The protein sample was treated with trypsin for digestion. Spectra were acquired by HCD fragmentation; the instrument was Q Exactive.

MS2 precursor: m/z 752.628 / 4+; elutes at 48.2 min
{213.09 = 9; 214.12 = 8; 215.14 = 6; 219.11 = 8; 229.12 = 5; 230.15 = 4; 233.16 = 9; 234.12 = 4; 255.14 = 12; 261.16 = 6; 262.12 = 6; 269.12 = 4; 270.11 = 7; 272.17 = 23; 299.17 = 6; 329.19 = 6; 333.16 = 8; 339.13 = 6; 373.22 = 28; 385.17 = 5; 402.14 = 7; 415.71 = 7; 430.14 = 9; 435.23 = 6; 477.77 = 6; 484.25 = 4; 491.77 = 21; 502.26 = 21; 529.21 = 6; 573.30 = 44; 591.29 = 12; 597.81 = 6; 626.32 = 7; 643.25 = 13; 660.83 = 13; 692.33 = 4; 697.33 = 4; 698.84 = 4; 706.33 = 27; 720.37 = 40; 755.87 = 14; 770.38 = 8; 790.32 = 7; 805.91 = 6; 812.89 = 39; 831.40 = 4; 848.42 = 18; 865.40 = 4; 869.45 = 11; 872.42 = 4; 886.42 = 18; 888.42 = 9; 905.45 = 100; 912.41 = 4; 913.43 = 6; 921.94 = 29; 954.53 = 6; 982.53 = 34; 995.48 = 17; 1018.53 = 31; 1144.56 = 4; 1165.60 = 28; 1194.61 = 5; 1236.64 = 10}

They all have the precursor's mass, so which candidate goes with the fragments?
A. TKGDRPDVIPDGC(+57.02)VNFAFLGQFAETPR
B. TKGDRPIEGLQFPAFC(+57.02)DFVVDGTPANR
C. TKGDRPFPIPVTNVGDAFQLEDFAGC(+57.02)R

A. Count of matched b and y ions: 27 for A, 2 for B and 2 for C.

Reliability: confident, 99%
Assignments: 905.45: y8; 573.30: y5; 720.37: y6; 812.89: b15(2+); 982.53: b9; 1018.53: y9; 921.94: b17(2+); 1165.60: y10; 373.22: y3; 706.33: b13(2+); 272.17: y2; 502.26: y4; 491.77: b9(2+); 886.42: b16(2+); 848.42: y7; 995.48: b18(2+); 755.87: b14(2+); 643.25: PDGC(+57.02)VN internal; 591.29: b16(3+); 255.14: y2-NH3; 869.45: b8; 1236.64: y11; 888.42: y8-NH3; 213.09: PD internal; 233.16: FL-CO internal; 430.14: PDGC(+57.02) internal; 219.11: FA internal; 214.12: VN internal; 333.16: NFA internal; 770.38: b7; 270.11: PDG internal; 626.32: b12(2+); 415.71: y7-H2O(2+); 261.16: FL internal; 597.81: b11(2+); 529.21: PDGC(+57.02)V internal; 262.12: NF internal; 913.43: b17-NH3(2+); 954.53: a9; 435.23: b8(2+); 299.17: LGQ internal; 385.17: b4-NH3; 1194.61: b11; 230.15: b2; 831.40: y7-NH3; 234.12: NF-CO internal; 484.25: y4-H2O; 697.33: b13-H2O(2+); 1144.56: b21(2+)